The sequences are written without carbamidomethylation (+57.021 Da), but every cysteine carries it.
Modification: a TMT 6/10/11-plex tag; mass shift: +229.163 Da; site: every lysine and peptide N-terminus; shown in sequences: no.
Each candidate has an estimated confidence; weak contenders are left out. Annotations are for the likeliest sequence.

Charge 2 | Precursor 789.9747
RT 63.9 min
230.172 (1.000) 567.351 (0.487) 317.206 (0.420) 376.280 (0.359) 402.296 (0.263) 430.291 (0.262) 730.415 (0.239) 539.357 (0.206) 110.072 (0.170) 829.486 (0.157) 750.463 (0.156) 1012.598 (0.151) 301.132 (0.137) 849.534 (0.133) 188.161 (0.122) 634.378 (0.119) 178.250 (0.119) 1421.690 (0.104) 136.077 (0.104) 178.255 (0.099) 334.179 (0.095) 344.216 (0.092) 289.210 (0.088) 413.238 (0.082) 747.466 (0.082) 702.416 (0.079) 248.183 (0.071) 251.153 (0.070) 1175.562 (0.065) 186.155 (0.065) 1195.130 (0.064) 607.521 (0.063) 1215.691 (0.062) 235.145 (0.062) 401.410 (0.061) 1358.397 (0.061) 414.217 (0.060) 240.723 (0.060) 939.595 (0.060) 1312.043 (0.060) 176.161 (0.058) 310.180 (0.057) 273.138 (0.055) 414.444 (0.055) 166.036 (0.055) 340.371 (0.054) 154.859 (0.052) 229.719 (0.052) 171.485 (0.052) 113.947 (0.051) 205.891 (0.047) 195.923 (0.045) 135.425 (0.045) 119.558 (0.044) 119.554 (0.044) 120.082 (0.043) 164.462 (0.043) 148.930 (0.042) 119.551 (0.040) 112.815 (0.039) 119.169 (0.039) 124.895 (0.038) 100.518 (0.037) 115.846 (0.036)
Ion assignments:
- y1+, 376.280
- y5+, 750.463
- y6+, 849.534
- y7+, 1012.598
- b1+, 317.206
- b2+, 430.291
- b3+, 567.351
- b4+, 730.415
- b5+, 829.486
- a1+, 289.210
- a2+, 402.296
- a3+, 539.357
- a4+, 702.416
- int IH, 251.153
- int HY-CO, 273.138
- int HY, 301.132
- int IHY, 414.217
- immonium H, 110.072
- immonium Y, 136.077
- cleaved tag, 230.172
Peptide matches:
#1 SIHYVSSTVK: 99%
Modified residues: only the fixed ones; Formula: C66[13C]8H121N15[15N]2O20; Error: +10.5 ppm; Explained intensity: 63%; Backbone bonds with an ion: 6 of 9; Taxon: Desulfitobacterium hafniense; Observed mass: 1577.935 Da; Order taken from the database: S6-V9

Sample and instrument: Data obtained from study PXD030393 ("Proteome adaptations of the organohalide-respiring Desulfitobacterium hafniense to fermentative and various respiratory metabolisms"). In terms of species, the sample is from Desulfitobacterium hafniense DCB-2. Sample conditions: strain: DCB-2; material: cells; extract: OFF-Gel peptide fraction; fraction: 12. Protease for the digest: trypsin. Instrument: Orbitrap Fusion Lumos, HCD.